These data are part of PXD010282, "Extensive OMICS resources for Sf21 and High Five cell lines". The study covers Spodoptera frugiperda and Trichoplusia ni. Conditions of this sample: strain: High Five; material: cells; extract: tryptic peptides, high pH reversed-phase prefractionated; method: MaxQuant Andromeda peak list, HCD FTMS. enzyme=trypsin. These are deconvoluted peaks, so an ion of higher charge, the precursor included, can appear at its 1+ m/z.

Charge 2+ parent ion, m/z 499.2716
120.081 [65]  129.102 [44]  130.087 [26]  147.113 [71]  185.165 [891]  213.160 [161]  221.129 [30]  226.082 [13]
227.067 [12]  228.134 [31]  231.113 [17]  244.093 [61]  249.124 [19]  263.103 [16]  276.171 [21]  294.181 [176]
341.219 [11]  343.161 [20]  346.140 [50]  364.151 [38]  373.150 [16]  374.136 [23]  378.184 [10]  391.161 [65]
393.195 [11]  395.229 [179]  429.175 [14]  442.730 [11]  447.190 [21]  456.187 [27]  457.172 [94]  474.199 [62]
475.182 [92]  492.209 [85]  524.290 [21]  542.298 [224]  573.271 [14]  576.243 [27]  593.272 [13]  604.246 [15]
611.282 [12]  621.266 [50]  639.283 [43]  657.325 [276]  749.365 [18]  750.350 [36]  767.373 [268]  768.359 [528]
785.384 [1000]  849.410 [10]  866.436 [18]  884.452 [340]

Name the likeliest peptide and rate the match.
LVQDFTFK, 99%

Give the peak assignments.
immonium F = 120.081, y_1-H2O = 129.102, y_1-NH3 = 130.087, y_1 = 147.113, a_2 = 185.165, b_2 = 213.160, int FT-CO = 221.129, int VQ = 228.134, int FT-H2O = 231.113, int QD = 244.093, int FT = 249.124, int DF = 263.103, y_2-H2O = 276.171, y_2 = 294.181, b_3 = 341.219, int VQD = 343.161, int DFT-H2O = 346.140, int DFT = 364.151, int QDF = 391.161, y_6^2+ = 393.195, y_3 = 395.229, y_7^2+ = 442.730, int QDFT = 492.209, y_4-H2O = 524.290, y_4 = 542.298, y_5 = 657.325, y_6-H2O = 767.373, y_6-NH3 = 768.359, y_6 = 785.384, y_7-H2O = 866.436, y_7 = 884.452

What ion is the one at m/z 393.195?
m/z 393.195 is labelled y_6^2+, which refers to the last 6 residues (QDFTFK), charge 2+.

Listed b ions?
b2 and b3.